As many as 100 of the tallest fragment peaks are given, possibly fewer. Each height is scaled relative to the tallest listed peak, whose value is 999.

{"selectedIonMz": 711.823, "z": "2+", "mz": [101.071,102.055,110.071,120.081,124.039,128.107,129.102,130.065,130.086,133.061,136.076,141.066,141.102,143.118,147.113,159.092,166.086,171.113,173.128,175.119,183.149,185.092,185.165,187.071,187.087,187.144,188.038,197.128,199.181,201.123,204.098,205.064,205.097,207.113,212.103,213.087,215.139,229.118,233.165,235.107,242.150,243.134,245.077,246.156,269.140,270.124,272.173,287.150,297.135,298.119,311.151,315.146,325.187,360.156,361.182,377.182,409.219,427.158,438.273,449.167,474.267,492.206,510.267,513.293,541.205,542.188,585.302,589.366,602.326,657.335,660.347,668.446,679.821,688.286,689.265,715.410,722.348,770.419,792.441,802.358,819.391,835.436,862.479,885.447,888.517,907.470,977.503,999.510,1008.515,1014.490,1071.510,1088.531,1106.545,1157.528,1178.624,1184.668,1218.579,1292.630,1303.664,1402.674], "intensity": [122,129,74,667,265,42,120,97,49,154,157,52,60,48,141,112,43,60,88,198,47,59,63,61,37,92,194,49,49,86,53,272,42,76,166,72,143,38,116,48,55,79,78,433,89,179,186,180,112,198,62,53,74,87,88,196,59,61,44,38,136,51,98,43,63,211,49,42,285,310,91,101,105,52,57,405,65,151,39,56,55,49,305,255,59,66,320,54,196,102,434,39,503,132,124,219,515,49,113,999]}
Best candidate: GM[+15.9949]FGEDIFTSFR 99%
Molecular formula: C64H91N15O20S; Theoretical neutral mass: 1421.6286 Da; Bond coverage: 9 of 11; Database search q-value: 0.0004; From protein: DnaJ homolog subfamily B member 4-like (LOC104227757, A0A1U7WVV8)
Fragment ions: immonium E (102.055), immonium F (120.081), b2-CH4SO (141.066), y1 (175.119), b2 (205.064), y3 (409.219), internal FGED (449.167), y4 (510.267), y5 (657.335), precursor-CH4SO(2+) (679.821), y6 (770.419), y7 (885.447), y8 (1014.490), y9 (1071.510), y10 (1218.579)

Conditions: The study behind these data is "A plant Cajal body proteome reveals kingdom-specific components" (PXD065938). organism=Nicotiana benthamiana. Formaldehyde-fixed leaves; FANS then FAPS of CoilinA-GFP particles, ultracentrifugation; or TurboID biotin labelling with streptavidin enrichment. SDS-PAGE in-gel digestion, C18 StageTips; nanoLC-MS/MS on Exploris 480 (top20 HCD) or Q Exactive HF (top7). Sample details: material: leaf nuclear fractions and isolated Cajal bodies; extract: fluorescence-activated sorted nuclei and particles, crosslink reversed; method: label-free, Orbitrap Exploris 480, top20 HCD; pooled peak list. The digest was prepared with trypsin. Where isotope peaks gave a fragment's charge, it was converted to its singly charged m/z.